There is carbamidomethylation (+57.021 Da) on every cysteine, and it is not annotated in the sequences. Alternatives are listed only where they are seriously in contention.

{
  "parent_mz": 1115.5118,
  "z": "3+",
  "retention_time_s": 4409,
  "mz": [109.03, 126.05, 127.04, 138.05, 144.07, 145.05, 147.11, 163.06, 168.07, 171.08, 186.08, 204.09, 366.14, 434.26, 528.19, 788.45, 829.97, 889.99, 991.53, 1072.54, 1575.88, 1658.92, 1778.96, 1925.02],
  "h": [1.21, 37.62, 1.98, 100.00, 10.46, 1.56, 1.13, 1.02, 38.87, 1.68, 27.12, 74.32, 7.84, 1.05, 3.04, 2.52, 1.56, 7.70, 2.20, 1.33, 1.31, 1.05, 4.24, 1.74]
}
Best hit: unknown
Neutral mass: 3343.514 Da

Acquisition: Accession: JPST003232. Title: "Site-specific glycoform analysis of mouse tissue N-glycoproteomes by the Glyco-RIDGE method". The sample is from Mus musculus. Sample conditions: material: pancreas. Protease used: trypsin. Instrument used: LTQ Orbitrap Velos.